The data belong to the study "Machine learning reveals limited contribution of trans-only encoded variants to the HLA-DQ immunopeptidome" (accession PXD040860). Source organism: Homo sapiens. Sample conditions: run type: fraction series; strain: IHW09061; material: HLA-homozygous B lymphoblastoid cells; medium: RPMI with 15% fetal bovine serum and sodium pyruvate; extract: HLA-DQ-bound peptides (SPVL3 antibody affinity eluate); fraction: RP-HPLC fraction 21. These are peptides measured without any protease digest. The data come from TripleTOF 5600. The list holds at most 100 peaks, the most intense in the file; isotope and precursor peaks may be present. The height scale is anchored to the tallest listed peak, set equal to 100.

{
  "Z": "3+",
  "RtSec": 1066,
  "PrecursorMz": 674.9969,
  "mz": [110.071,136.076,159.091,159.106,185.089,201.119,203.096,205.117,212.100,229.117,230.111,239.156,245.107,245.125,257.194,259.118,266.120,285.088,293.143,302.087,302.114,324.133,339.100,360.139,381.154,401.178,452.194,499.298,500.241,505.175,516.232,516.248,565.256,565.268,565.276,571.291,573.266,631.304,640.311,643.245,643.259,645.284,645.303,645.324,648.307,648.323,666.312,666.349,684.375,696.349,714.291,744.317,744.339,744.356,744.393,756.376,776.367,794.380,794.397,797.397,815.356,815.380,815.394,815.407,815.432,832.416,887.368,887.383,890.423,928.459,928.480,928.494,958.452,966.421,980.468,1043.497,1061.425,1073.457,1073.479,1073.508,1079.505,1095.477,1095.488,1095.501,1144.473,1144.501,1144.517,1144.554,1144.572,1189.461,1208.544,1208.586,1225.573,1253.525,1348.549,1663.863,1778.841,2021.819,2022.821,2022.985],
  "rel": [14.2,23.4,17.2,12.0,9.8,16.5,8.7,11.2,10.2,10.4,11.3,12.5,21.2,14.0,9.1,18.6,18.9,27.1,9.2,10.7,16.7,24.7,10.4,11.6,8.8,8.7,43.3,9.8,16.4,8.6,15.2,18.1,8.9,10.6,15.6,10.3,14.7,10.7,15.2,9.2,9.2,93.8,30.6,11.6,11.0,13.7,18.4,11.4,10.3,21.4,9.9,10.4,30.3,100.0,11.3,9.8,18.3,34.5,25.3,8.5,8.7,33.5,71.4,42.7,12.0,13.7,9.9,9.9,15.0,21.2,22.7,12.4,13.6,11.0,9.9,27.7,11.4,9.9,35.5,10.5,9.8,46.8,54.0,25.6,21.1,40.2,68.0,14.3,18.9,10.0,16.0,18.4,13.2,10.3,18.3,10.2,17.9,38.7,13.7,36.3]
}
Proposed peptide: ADHQITQWDLAVERDPE
Probability: 99%
Other candidates: none in contention
Theoretical neutral mass: 2021.9443 Da
Precursor mass error: +12.1 ppm
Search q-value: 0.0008
Measured neutral mass: 2021.969 Da
Order not fixed by the main ion series: A1-H3, P16-E17
Matched peaks: 245.107 y2, 360.139 y3, 516.248 y4, 645.284 y5, 744.356 y6, 815.394 y7, 928.480 y8, 1043.497 y9, 324.133 b3, 452.194 b4, 565.276 b5, 666.312 b6, 794.380 b7, 980.468 b8, 1095.488 b9, 1208.586 b10, 640.311 b11²⁺, 1663.863 b14, 832.416 b14²⁺, 1778.841 b15, 797.397 y7-H2O, 648.307 b6-H2O, 776.367 b7-H2O, 631.304 b11-H2O²⁺, 2022.985 precursor, 381.154 int(DHQ), 401.178 int(ERD), 500.241 int(VERD), 110.071 H immonium, 159.091 W immonium